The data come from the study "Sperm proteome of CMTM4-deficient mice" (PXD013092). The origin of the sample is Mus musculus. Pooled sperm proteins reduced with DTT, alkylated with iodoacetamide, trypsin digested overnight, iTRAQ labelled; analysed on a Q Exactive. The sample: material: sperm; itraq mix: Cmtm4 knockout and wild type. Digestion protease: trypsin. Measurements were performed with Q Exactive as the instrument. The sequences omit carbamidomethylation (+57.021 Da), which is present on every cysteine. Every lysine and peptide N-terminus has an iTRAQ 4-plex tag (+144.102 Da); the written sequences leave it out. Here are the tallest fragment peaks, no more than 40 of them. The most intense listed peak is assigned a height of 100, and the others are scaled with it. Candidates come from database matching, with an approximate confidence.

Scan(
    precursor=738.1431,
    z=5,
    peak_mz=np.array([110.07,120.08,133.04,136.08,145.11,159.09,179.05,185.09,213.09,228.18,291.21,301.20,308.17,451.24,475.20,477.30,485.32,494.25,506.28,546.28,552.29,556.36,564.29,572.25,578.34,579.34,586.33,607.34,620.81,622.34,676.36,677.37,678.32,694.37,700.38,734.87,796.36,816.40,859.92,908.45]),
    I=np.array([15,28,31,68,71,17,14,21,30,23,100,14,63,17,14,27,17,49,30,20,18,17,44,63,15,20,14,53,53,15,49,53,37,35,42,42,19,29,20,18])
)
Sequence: YWLSPDEEDKCCPSYLDNDRYNTWK
ID confidence: near certain
Molecular formula: C155[13C]9H236N39[15N]3O51S2
Theoretical neutral mass: 3685.6819 Da
Intensity explained: 66%
Cleavages seen: 14 of 24
Protein: Sperm microtubule inner protein 6 (SPMIP6, Q2MH31)
Protein positions: 87-111
Organism: Mus musculus
Precursor neutral mass: 3685.679 Da
Fragment matches:
133.04  imm(C(cam))
136.08  imm(Y)
145.11  intact tag
159.09  imm(W)
185.09  int. SP
213.09  int. PD
291.21  y1
308.17  b1
477.30  y2
494.25  b2
506.28  y6++
578.34  y3
579.34  a3
607.34  b3
620.81  y8++
676.36  b4-H2O
678.32  y9++
694.37  b4
734.87  y10++
816.40  y11++
859.92  y12++
908.45  y13++